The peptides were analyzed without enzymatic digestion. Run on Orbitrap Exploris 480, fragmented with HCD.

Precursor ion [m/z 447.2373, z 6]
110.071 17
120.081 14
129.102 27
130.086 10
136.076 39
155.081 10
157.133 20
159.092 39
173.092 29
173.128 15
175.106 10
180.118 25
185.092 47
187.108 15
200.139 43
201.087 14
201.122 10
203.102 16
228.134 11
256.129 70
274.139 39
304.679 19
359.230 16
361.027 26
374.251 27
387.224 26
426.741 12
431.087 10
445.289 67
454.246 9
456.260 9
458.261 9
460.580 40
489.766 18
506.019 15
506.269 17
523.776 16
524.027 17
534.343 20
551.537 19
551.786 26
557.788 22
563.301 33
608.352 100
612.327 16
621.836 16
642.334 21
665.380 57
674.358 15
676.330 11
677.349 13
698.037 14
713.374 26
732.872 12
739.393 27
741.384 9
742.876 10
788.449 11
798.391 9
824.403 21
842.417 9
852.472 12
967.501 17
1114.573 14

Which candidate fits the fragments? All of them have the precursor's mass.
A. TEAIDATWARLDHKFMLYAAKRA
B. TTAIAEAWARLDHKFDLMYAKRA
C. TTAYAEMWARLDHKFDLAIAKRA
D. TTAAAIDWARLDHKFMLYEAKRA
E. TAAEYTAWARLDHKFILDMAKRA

B, namely TTAIAEAWARLDHKFDLMYAKRA.

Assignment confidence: 99%
Assigned peaks: 110.071 imm H | 120.081 imm F | 136.076 imm Y | 155.081 int(TA-H2O) | 159.092 imm W | 173.092 int(TA) | 175.106 a2 | 185.092 b2-H2O | 200.139 int(AK) | 201.087 int(AE) | 203.102 b2 | 256.129 b3-H2O | 274.139 b3 | 304.679 y5^2 | 359.230 a4 | 374.251 y3 | 387.224 b4 | 426.741 y7^2 | 445.289 y4 | 456.260 int(ARLD) | 458.261 b5 | 460.580 y11^3 | 557.788 y9^2 | 608.352 y5 | 612.327 y15^3 | 621.836 y10^2 | 674.358 y16^3 | 698.037 y17^3 | 739.393 y6 | 852.472 y7 | 967.501 y8 | 1114.573 y9